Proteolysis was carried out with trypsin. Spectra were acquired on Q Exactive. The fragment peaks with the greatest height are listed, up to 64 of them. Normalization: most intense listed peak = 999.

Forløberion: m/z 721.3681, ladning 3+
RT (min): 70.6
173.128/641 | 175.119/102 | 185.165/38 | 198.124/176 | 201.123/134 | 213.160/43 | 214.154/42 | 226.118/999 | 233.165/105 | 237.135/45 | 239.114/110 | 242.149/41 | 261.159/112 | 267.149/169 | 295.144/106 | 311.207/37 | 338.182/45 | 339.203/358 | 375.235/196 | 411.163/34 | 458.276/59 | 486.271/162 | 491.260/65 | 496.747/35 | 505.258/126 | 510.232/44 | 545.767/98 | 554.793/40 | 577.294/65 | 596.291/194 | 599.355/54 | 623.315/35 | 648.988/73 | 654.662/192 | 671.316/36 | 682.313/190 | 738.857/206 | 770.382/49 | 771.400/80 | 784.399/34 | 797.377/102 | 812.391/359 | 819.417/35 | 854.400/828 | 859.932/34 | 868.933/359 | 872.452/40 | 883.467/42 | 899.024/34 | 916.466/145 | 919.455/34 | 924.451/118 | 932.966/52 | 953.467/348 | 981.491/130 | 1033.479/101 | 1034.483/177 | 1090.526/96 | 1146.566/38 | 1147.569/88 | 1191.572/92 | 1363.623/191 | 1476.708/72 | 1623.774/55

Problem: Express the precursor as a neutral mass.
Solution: (m/z − 1.00728) × 3 = 2161.082 Da.

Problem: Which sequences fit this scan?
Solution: TVPQIFIGDTHVGGYSDLSR
Estimated confidence: 0.99
Runners-up: none in contention

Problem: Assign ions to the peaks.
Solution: a2 (173.128), y1 (175.119), int. PQ-CO (198.124), b2 (201.123), int. QI-CO (214.154), int. PQ (226.118), int. IF-CO (233.165), int. HV (237.135), int. TH (239.114), int. QI (242.149), int. IF (261.159), int. THV (338.182), int. PQI (339.203), y3 (375.235), int. GDTH (411.163), int. PQIF (486.271), y10^2 (545.767), y5 (577.294), y11^2 (596.291), int. PQIFI (599.355), y18^3 (654.662), y13^2 (682.313), y14^2 (738.857), b15-H2O^2 (784.399), y7 (797.377), y15^2 (812.391), y8 (854.400), y16-H2O^2 (859.932), y16^2 (868.933), y17-NH3^2 (924.451), y17^2 (932.966), y9 (953.467), y18^2 (981.491), y10 (1090.526), y11 (1191.572), y13 (1363.623), y14 (1476.708), y15 (1623.774)